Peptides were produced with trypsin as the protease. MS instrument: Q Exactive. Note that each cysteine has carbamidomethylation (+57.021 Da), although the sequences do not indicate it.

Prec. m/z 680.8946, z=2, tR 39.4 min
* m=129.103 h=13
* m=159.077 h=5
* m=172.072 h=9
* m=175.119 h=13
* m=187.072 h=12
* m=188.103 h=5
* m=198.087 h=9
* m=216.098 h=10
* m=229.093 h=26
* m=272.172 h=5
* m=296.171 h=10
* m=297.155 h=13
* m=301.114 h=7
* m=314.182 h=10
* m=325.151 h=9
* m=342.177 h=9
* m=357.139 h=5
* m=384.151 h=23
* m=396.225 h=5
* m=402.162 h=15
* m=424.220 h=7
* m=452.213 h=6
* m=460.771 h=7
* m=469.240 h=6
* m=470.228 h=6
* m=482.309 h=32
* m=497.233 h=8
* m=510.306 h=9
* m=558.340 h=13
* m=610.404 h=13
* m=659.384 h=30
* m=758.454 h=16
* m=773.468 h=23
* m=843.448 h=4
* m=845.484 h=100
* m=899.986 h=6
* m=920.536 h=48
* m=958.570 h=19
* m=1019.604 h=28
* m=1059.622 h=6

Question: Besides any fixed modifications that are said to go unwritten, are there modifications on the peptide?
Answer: The answer is no.

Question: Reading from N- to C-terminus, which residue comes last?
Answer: R (arginine).

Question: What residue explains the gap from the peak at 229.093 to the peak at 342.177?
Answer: Between the peaks lies a gap of 113.084, matching leucine or isoleucine (L/I), for which the residue mass is 113.084.

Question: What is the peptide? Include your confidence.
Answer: GNGLVFYKPLPR
Assignment confidence: high

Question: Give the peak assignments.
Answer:
ion	m/z
y7	920.536
y4	482.309
y8	1019.604
b3	229.093
y6	773.468
y1	175.119
y9-NH3(2+)	558.340
y5	610.404
a4	314.182
b4	342.177
b2	172.072
b4-NH3	325.151
y8(2+)	510.306
y7(2+)	460.771
b5-NH3	424.220
y2	272.172
Apparently also in the isolation window: GENTISVTGNVLR, 2+, precursor 680.36. Ions: b2 187.072, b3 301.114, b4 402.162, y6 659.384, y7 758.454, y8 845.484, y9 958.570, y10 1059.622